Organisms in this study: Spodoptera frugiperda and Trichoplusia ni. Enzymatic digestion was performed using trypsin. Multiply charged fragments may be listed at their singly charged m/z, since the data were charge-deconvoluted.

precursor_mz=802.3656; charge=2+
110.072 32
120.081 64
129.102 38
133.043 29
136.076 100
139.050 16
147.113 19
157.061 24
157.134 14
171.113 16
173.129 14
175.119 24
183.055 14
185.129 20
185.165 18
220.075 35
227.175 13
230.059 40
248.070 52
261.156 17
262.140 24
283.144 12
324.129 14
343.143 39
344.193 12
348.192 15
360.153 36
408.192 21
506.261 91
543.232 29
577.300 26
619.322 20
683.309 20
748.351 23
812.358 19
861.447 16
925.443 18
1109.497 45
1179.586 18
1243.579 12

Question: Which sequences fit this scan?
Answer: C[Carbamidomethyl]SIGNFLEFQM[Oxidation]NK (prob. 99%)

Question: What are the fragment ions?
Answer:
mz,ion
120.08,imm(F)
129.10,y1-H2O
133.04,a1
147.11,y1
220.08,a2
230.06,b2-H2O
248.07,b2
261.16,y2
343.14,b3-H2O
344.19,y3-CH4SO
408.19,y3
619.32,y5-CH4SO
812.36,y6
861.45,y7-CH4SO
925.44,y7
1179.59,y10-CH4SO
1243.58,y10

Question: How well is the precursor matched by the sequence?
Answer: Theory gives m/z 802.3658; the error is then -0.3 ppm.

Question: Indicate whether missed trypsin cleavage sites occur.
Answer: Missed sites: 0.